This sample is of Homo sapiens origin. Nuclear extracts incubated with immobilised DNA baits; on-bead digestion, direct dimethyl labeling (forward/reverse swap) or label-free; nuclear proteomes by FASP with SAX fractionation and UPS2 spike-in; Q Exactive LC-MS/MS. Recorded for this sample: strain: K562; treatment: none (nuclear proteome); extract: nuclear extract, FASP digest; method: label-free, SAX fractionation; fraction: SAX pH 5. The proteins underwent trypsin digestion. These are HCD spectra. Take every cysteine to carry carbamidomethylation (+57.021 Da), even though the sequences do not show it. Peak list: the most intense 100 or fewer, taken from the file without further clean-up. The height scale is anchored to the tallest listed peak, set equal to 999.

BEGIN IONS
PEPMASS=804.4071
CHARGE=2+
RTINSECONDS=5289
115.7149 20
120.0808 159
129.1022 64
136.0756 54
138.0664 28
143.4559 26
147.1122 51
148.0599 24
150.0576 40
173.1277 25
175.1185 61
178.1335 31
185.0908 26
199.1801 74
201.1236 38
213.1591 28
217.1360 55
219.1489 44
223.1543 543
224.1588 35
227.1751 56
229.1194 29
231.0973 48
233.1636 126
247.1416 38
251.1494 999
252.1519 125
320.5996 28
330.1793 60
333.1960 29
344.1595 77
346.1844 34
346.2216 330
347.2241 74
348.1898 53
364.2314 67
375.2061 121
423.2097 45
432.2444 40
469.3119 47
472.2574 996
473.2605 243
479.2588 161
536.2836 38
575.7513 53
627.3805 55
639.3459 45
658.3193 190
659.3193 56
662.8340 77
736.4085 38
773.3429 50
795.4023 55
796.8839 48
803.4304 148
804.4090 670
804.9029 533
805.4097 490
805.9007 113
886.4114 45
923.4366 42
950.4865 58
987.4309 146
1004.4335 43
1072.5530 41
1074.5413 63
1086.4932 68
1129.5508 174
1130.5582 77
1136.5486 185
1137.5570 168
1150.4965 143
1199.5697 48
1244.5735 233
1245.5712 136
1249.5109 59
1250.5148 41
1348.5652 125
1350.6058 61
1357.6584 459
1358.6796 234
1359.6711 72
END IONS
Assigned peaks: y1 +K 147.1122; y3 +PM 375.2061; y4 +P 472.2574; y6 +GE 658.3193; y7 +D 773.3429; y11 1129.5508; y12 +N[+0.9840] 1244.5735; y13 +L 1357.6584; b2 +HL 251.1494; b3 +L 364.2314; b4 +N[+0.9840] 479.2588; b5 +G 536.2836; b7 +SL 736.4085; b9 +VD 950.4865; b11 +GE 1136.5486; y1-H2O 129.1022; b3-H2O 346.2216; a2 223.1543; prec-H2O 2+ 795.4023; prec 2+ 804.4090; int. SL-CO 173.1277; int. LL-CO 199.1801; int. SL 201.1236; int. LV 213.1591; int. LL 227.1751; int. LN[+0.9840] 229.1194; a2 M+1 224.1588; b2 M+1 252.1519; b3-H2O M+1 347.2241; y4 M+1 473.2605; y6 M+1 659.3193; y11 M+1 1130.5582; b11 M+1 1137.5570; y12 M+1 1245.5712
What it could be:
* HLLN[+0.9840]GSLVDGEPPMK (99%)
Mods: deamidation on N4
Calculated monoisotopic mass: 1606.8025 Da
Mass error: -1.8 ppm
Intensity explained: 63%
From protein: Chromodomain-helicase-DNA-binding protein 7 (CHD7, Q9P2D1)